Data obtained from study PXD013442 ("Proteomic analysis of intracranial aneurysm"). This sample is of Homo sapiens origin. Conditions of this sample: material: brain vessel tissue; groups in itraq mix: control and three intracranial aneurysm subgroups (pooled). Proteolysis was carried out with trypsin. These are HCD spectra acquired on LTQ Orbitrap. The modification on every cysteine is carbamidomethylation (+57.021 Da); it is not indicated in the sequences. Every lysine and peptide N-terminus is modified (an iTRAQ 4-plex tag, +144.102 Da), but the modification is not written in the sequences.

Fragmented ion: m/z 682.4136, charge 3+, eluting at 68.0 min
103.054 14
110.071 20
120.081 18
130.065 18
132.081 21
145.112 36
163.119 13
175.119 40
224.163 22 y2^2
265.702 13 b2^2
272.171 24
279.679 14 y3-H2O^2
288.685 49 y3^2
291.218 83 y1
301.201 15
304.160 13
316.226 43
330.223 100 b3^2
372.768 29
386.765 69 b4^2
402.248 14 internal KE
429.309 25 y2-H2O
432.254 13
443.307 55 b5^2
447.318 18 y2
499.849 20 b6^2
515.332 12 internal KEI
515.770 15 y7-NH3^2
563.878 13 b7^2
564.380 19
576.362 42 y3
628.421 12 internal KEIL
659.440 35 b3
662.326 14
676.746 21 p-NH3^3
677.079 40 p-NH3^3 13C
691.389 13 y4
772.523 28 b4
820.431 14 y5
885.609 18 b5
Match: LKEILLQVEDERK (prob. 0.99)
Modifications: only the fixed ones
Formula: C83[13C]9H161N22[15N]3O26
Theoretical neutral mass: 2044.2258 Da
Mass error: -3.3 ppm
Explained intensity: 68%
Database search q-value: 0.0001
Protein's organism: Homo sapiens
Stretches of unproven order: L1-K2